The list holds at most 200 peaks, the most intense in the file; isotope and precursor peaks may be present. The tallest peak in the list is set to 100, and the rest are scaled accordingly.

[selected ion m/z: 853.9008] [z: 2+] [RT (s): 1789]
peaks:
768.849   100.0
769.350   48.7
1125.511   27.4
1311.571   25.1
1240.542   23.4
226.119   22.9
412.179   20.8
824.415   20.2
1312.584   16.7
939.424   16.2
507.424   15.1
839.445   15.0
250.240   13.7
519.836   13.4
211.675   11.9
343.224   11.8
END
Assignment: GLPGAADWDYQMGVAR (prob. 0.90)
Modifications: none; Molecular formula: C75H111N21O23S; Matched intensity: 80%; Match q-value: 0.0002; Taxon: Eubacterium maltosivorans; Precursor neutral mass: 1705.787 Da; Order not shown by the fragments: G1-L2, P3-A5, Y10-R16
What each peak is: 226.119 int(PGA); 412.179 int(PGAAD); 768.849 y14(2+); 769.350 y14(2+)+i; 824.415 y7; 939.424 y8; 1125.511 y9; 1240.542 y10; 1311.571 y11; 1312.584 y11+i

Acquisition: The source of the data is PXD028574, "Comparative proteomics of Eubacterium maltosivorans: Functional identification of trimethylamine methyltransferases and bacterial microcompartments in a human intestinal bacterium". Sample species: Eubacterium maltosivorans. The sample: material: cells; medium: basal medium with 2.5 g/L peptone and 2.5 g/L yeast extract; time: late exponential phase. Digest: trypsin. Note that the data were acquired on Orbitrap Exploris 480 with HCD fragmentation.